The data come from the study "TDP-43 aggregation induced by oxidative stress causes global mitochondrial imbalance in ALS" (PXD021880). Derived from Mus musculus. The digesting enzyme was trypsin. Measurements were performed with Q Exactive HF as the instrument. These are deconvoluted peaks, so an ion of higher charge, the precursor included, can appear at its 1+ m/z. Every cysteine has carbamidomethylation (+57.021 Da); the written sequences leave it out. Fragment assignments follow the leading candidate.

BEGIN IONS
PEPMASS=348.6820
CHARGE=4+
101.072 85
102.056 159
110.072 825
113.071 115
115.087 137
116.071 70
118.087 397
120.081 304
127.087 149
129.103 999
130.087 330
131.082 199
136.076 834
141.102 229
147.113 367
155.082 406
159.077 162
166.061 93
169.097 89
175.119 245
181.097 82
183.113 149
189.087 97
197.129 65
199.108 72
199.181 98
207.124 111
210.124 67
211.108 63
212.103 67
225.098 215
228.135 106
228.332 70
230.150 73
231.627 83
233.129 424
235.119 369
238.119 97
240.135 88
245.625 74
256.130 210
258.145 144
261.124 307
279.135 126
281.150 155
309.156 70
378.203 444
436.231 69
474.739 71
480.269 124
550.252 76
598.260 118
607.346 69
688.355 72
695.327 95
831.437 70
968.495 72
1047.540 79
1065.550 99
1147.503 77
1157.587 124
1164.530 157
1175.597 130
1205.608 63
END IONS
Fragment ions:
| m/z | ion |
|---|---|
| 118.09 | y1 |
| 281.15 | y2 |
| 378.20 | y3 |
| 607.35 | y5 |
| 831.44 | y7 |
| 968.50 | y8 |
| 1065.55 | y9 |
| 169.10 | b2 |
| 1047.54 | y9-H2O |
| 1205.61 | y11-H2O |
| 309.16 | b4-H2O |
| 141.10 | a2 |
| 238.12 | PGT-H2O internal |
| 256.13 | PGT internal |
| 688.36 | PHSHTK internal |
| 110.07 | immonium H |
| 136.08 | immonium Y |
Rank 1: APGTPHSHTKPYV
Reliability: secure
Modified residues: none | Calculated monoisotopic mass: 1390.6993 Da | Backbone bonds with an ion: 8 of 12 | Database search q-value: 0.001 | From protein: Large ribosomal subunit protein eL18 (Rpl18, P35980) | Residues: 155-167 | Specificity: one end was not made by the enzyme | Order taken from the database: A1-P2, G3-T4, S7-H8, T9-K10